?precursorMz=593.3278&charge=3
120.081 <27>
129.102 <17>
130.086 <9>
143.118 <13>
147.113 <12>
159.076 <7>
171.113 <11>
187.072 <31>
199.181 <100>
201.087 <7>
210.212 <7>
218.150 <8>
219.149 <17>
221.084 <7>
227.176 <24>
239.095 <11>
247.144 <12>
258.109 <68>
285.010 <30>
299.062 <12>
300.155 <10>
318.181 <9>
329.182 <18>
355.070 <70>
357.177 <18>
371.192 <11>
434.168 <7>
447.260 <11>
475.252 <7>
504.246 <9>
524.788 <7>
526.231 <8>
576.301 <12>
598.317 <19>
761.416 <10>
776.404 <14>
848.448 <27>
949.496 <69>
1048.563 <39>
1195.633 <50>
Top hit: ILGEAVFVTSK[+57.0215]ETQAK, strong, 90%
Elemental formula: C79H132N20O26; Theoretical neutral mass: 1776.9622 Da; Mass error: -0.3 ppm; Matched intensity: 81%; Bond coverage: 10 of 15; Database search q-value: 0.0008; From protein: Pyridoxamine 5'-phosphate oxidase family protein (CD630_02790, Q18D22); Location: 73-88
Marked peaks:
120.081  imm(F)
129.102  y1-H2O
130.086  y1-NH3
143.118  internal LG-CO
147.113  y1
159.076  internal GE-CO
171.113  internal LG
187.072  internal GE
199.181  a2
201.087  internal EA
218.150  y2
219.149  internal VF-CO
227.176  b2
247.144  internal VF
258.109  internal GEA
300.155  internal LGE
318.181  internal AVF
329.182  y3-NH3
357.177  internal GEAV
371.192  internal LGEA
447.260  y4
475.252  y8^2+
524.788  y9^2+
576.301  y5
598.317  y10^2+
761.416  y6
776.404  y14^2+
848.448  y7
949.496  y8
1048.563  y9
1195.633  y10

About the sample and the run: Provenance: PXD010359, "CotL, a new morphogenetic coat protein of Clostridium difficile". Sampled organism(s): Clostridioides difficile 630. Experimental condition: strain: 630; material: spores; extract: total spore proteins, urea 8 M. The peptides result from digestion with trypsin. Instrument: Q Exactive HF, HCD.